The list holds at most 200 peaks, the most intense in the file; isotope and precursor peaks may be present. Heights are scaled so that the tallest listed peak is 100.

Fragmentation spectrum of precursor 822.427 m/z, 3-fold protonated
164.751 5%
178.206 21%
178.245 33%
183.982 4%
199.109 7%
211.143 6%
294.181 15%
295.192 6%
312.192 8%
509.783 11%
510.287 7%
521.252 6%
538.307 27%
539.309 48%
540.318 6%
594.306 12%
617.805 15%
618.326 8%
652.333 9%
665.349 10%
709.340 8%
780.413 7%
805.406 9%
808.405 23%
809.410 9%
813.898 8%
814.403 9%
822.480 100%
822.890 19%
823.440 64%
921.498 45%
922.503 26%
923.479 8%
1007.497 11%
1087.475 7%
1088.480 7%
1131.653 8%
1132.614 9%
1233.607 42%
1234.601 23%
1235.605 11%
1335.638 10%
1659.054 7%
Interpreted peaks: 294.181 y_2 +FK, 594.306 y_4 +HY, 665.349 y_5 +A, 1007.497 y_8 +ENV, 1233.607 y_10 +PE, 652.333 b_6, 709.340 b_7 +G, 808.405 b_8 +V, 921.498 b_9 +L, 509.783 b_10++ +P, 1131.653 b_11 +I, 199.109 TP internal, 211.143 LP internal, 312.192 PIT internal, 510.287 b_10++ M+1, 809.410 b_8 M+1, 922.503 b_9 M+1, 1234.601 y_10 M+1, 1235.605 y_10 M+2
Top candidate: VMNLGHGVLPITPEENVAHYFK - almost certain
Modified residues: none
Molecular formula: C113H173N29O31S
Theoretical neutral mass: 2464.2573 Da
Explained intensity: 40%
Bond coverage: 11 of 21
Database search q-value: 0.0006
Protein match: Uncharacterized protein (I4F81_004203, A0ACC3BVX3)
Protein positions: 385-406
Specificity: one end was not made by the enzyme

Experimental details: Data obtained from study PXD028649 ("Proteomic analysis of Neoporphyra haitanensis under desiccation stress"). Sampled organism(s): Pyropia haitanensis. Conditions of this sample: material: thalli; treatment: desiccation to 5% relative water content. The peptides come from proteins digested with trypsin. MS2 spectra: HCD, acquired on Orbitrap Fusion Lumos.